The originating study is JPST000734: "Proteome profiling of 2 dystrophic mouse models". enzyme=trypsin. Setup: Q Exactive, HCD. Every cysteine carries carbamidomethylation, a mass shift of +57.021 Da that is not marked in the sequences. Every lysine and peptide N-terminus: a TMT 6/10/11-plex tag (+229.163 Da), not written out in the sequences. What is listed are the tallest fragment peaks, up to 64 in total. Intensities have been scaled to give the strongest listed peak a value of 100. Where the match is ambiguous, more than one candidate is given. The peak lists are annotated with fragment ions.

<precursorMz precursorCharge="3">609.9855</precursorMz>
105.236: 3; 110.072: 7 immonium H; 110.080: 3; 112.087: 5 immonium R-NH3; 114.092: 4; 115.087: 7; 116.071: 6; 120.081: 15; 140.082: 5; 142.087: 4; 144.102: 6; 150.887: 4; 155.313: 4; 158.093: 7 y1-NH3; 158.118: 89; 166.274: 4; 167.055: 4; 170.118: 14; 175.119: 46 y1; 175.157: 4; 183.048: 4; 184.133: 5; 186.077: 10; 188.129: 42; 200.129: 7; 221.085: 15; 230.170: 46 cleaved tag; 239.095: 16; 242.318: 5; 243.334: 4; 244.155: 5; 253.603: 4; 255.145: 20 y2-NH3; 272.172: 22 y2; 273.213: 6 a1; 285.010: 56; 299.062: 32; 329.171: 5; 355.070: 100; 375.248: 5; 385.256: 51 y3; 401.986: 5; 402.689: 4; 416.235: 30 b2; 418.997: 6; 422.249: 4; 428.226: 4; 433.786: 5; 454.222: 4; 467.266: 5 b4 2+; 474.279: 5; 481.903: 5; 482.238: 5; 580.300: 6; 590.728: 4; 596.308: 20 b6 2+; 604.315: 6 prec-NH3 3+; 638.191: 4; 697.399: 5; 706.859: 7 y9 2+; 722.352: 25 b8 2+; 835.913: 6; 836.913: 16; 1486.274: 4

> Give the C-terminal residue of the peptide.
Arginine (R).

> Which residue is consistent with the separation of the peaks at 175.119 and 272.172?
That is a gap of 97.053, so it matches proline (P) (residue mass 97.053).

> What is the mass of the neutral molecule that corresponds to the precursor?
Applying (m/z − 1.00728) × 3 yields 1826.935 Da.

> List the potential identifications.
ADCKEEHDIPR (95%)